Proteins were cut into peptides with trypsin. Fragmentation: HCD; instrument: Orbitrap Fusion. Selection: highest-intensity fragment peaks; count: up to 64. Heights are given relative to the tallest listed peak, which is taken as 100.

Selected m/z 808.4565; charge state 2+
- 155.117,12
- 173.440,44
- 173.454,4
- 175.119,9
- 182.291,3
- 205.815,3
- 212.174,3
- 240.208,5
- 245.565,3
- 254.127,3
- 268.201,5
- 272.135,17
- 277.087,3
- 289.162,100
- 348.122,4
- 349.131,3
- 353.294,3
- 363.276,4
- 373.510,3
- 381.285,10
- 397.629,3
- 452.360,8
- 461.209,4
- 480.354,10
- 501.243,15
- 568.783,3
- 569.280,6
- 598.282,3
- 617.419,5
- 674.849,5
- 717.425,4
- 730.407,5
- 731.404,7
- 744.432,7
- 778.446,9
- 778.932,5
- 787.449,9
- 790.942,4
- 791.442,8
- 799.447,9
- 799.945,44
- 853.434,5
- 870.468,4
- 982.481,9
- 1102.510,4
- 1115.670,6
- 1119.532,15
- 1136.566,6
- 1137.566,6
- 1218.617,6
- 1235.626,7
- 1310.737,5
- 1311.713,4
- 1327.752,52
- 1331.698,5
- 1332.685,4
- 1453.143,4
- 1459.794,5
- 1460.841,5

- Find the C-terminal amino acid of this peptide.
  R = arginine.

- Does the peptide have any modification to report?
  The answer is yes: an acetaldehyde adduct on the N-terminus.

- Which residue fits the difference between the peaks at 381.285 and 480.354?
  Gap: 99.069 | Match: valine (V) | Residue mass: 99.068

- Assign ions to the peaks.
  y1 +R	175.119
y2 +N	289.162
y4 +PD	501.243
y7 +NVR	870.468
y9 +HE	1136.566
y9²⁺	568.783
y10 +V	1235.626
y11²⁺ +I	674.849
y12²⁺ +L	731.404
b1 +(+26)-K	155.117
b2 +L	268.201
b3 +I	381.285
b4 +V	480.354
b5 +H	617.419
b9	1115.670
b11 +PD	1327.752
y2-NH3	272.135
y7-NH3	853.434
y8-NH3	982.481
y9-NH3	1119.532
y10-NH3	1218.617
y11-NH3	1331.698
b3-H2O	363.276
b11-NH3	1310.737
a2	240.208
a3	353.294
a4	452.360
precursor-H2O²⁺	799.447
precursor-NH3²⁺	799.945
y9 M+1	1137.566

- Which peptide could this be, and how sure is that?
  {"(+26)-KLIVHENVRPDNR": "high, 90%"}

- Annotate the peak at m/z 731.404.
  The peak at m/z 731.404 is y12²⁺: the last 12 residues (LIVHENVRPDNR), charge 2+.

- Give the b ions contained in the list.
  b1, b2, b3, b4, b5, b9 and b11.

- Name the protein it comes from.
  Polyribonucleotide nucleotidyltransferase (pnp, Q18BI4), residues 309 to 321.

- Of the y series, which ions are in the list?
  y1, y2, y4, y7, y9, y10, y11 and y12.